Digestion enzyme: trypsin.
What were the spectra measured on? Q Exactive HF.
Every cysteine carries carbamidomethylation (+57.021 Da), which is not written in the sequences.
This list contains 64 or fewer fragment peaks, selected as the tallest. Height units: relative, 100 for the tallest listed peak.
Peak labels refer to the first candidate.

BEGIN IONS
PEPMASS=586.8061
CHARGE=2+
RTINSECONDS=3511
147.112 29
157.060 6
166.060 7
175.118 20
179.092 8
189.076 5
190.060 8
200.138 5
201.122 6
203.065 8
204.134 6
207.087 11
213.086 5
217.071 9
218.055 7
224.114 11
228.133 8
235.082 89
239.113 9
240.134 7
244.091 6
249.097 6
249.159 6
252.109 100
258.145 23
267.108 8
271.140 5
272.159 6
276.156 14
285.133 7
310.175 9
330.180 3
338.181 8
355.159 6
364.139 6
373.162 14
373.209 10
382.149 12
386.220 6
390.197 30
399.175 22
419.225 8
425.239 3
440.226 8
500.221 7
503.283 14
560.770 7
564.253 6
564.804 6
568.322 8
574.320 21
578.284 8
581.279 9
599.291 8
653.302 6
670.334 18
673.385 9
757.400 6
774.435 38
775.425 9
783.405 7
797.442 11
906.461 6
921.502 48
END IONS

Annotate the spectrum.
y1 147.112; internal LN-CO 200.138; internal TV 201.122; a2 224.114; internal LN 228.133; b2-NH3 235.082; internal NE 244.091; b2 252.109; y2-H2O 258.145; internal TVA 272.159; y2 276.156; internal HF 285.133; b3-NH3 382.149; y3 390.197; b3 399.175; internal FTVA 419.225; b8-H2O 2+ 440.226; b4 500.221; y4 503.283; y5 574.320; precursor-NH3 2+ 578.284; b5-H2O 581.279; b5 599.291; b6-NH3 653.302; b6 670.334; y6 673.385; y7-NH3 757.400; y7 774.435; b7 783.405; y8 921.502

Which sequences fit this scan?
NHFTVALNEK (0.99)